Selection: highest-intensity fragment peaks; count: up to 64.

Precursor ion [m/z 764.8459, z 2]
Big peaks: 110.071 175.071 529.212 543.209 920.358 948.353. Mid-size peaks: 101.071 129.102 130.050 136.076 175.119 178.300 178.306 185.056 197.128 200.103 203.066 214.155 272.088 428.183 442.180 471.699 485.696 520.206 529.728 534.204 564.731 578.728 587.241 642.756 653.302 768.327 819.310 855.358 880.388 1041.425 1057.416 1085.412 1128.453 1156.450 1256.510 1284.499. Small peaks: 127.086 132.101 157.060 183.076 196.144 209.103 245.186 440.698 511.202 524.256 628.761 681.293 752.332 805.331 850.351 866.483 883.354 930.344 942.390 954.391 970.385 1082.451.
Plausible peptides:
* DSSDEEREHAQIL: 99%
Monoisotopic mass: 1527.6801 Da | Mass error: -1.9 ppm | Explained intensity: 54% | Order not shown by the fragments: D1-S2, S3-E6
Peak annotations: [(948.35, "b8"), (543.21, "b9²⁺"), (110.07, "H immonium"), (175.07, "a2"), (920.36, "a8"), (1128.45, "a10"), (1085.41, "b9"), (578.73, "b10²⁺"), (1156.45, "b10"), (1057.42, "a9"), (642.76, "b11²⁺"), (534.20, "b9-H2O²⁺"), (203.07, "b2"), (200.10, "int. AQ"), (819.31, "b7"), (272.09, "b3-H2O"), (101.07, "Q immonium"), (185.06, "b2-H2O"), (1284.50, "b11"), (1256.51, "a11"), (209.10, "int. HA"), (132.10, "y1"), (245.19, "y2"), (930.34, "b8-H2O"), (866.48, "y7")]

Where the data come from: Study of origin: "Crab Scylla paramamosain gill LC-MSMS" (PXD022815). The sample analysed here came from Scylla paramamosain. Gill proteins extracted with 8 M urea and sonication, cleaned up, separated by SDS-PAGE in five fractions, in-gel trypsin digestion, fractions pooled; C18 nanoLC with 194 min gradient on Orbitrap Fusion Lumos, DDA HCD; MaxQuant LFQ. The digesting enzyme was trypsin. How were the spectra acquired? On Orbitrap Fusion Lumos, using HCD.